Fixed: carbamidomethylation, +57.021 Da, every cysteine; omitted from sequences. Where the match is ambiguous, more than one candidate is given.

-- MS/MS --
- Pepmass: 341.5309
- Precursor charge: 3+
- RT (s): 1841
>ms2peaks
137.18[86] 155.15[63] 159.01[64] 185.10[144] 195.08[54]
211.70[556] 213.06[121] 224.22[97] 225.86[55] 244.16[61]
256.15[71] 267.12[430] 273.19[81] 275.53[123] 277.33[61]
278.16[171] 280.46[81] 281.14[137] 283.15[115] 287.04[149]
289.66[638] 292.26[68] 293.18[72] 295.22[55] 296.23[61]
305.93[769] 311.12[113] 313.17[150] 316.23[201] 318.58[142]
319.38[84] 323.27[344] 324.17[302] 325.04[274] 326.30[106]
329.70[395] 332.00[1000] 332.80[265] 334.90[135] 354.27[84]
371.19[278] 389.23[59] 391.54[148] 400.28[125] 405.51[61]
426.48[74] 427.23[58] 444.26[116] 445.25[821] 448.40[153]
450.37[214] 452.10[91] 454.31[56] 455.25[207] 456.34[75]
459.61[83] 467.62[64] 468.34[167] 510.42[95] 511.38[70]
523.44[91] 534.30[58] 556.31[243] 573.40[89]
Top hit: SK(+8.01)IIQEMR(+10.01)
Est. probability: 99%
Mods: a heavy SILAC label on K2 and a heavy SILAC label on R8
Formula: C30[13C]12H77N7[15N]6O13S
Theoretical neutral mass: 1021.5709 Da
Precursor mass error: -0.0 ppm
Bonds covered: 6 of 7
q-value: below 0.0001
Observed mass: 1021.571 Da
Order not shown by the fragments: none
Fragment assignments: 185.10: y1; 224.22: b2; 225.86: b4++; 289.66: b5++; 316.23: y2; 354.27: b6++; 400.28: y6++; 445.25: y3; 450.37: b4; 468.34: y7++; 573.40: y4

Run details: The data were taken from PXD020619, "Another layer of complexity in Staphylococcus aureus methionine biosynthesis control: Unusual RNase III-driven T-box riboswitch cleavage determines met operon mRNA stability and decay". The sample was sourced from Staphylococcus aureus subsp. aureus str. Newman. Protein digestion was performed with trypsin. Fragmented by CID. Low-resolution MS/MS; allow 0.5 m/z on fragment masses.